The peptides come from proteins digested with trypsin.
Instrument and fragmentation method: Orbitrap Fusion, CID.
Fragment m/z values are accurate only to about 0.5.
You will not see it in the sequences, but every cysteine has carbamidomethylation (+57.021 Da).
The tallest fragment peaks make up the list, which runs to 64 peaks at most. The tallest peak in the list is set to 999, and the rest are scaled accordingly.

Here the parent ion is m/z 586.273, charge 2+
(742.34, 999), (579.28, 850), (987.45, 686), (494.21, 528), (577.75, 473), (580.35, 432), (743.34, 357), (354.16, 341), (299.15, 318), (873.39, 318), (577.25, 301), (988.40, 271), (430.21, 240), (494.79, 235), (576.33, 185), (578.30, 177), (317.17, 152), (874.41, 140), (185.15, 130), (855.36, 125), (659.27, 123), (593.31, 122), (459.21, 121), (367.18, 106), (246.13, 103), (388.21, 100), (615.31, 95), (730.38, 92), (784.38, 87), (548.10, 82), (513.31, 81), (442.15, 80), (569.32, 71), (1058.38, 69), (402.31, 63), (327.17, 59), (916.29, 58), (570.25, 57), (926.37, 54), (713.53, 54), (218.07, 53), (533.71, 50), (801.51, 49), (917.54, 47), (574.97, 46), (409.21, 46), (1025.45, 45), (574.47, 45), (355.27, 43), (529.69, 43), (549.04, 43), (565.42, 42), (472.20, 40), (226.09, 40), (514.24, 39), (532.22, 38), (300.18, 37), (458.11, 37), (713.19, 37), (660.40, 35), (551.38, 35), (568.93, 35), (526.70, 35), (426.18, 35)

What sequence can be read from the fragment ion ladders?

Taking the precursor at m/z 586.273 with its charge of 2+, we get a neutral mass of 1170.531 Da.

The y ladder begins at 19.018 (water plus a proton) and is read from the C-terminus:
y(n) 367.18: +348.16 = a gap of unknown composition
y(n) 579.28: +212.10 = possibly D + P, or L/I + V
y(n) 742.34: +163.06 = Y
y(n) 873.39: +131.05 = M
y(n) 987.45: +114.06 = N
y(n) 1058.38: +70.93 = A
From the end of the y ladder to the whole peptide (MH+): 113.16 = L/I

Take a proton (1.007) as the start and read the b series from the N-terminus:
b2 185.15: +184.14 = possibly A + L/I, or P + S
b3 299.15: +114.00 = N
b4 430.21: +131.06 = M
b5 593.31: +163.10 = Y
b(n) 1025.45: +432.14 = a gap of unknown composition
MH+ minus water minus the last b ion: 128.08 = K/Q

b 1025.45 plus y 367.18 differs from the neutral mass plus two protons by 220.08 = possibly G + Y

These singly charged ions give only part of the sequence: LANMY[gap 212.10][gap 220.08](K/Q). Mass does not tell L from I, so L stands for either.

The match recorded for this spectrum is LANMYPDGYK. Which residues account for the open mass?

PD weighs 212.080, for the gap of 212.10.
GY weighs 220.085, for the gap of 220.08.
The peptide's calculated mass is 1170.538 Da.

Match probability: 0.99
Peak labels: 185.15 [b2], 299.15 [b3], 367.18 [y3], 402.31 [a4], 430.21 [b4], 494.21 [y8(2+)], 529.69 [y9(2+)], 576.33 [b5-NH3], 577.75 [precursor-H2O(2+)], 579.28 [y5], 580.35 [y5 isotope], 593.31 [b5], 742.34 [y6], 743.34 [y6 isotope], 855.36 [y7-H2O], 873.39 [y7], 874.41 [y7 isotope], 987.45 [y8], 988.40 [y8 isotope], 1025.45 [b9], 1058.38 [y9]